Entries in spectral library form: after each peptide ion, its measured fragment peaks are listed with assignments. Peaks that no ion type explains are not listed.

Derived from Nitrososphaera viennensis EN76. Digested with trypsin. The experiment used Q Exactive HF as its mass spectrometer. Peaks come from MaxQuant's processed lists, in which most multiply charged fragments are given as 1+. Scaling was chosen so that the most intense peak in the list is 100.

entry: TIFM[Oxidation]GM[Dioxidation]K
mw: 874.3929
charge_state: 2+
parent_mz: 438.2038
mzs: [74.061, 84.081, 86.097, 120.081, 129.102, 130.086, 147.113, 187.144, 197.128, 215.139, 295.111, 310.144, 367.165, 387.680, 450.202, 514.199, 515.162, 597.270, 661.268]
intensities: [11, 4, 35, 15, 10, 3, 5, 100, 3, 11, 3, 2, 15, 2, 5, 7, 2, 40, 52]
ion: ["a1+", "imm. K-NH3", "imm. L/I", "imm. F", "y1-H2O+", "y1-NH3+", "y1+", "a2+", "b2-H2O+", "b2+", "internal-FM[Oxidation]", "y2+", "y3+", "y6++", "y4-CH4SO+", "y4+", "internal-FM[Oxidation]GM[Dioxidation]", "y5-CH4SO+", "y5+"]
Assignment confidence: 90%

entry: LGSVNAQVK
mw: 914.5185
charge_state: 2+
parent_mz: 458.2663
mzs: [72.081, 84.081, 86.097, 101.071, 129.102, 130.086, 143.118, 147.113, 159.113, 171.113, 187.108, 200.104, 240.134, 246.181, 258.145, 314.146, 357.215, 374.241, 392.719, 413.214, 445.277, 559.320, 658.389, 745.420, 784.431, 802.441]
intensities: [17, 10, 100, 4, 10, 5, 8, 10, 10, 20, 5, 3, 7, 6, 8, 7, 4, 4, 3, 3, 10, 30, 11, 17, 6, 40]
ion: ["imm. V", "imm. K-NH3", "imm. L/I", "imm. Q", "y1-H2O+", "y1-NH3+", "a2+", "y1+", "internal-SV-CO", "b2+", "internal-SV", "internal-AQ", "b3-H2O+", "y2+", "b3+", "internal-NAQ", "b4+", "y3+", "y8-H2O++", "internal-VNAQ", "y4+", "y5+", "y6+", "y7+", "y8-H2O+", "y8+"]
Assignment confidence: 99%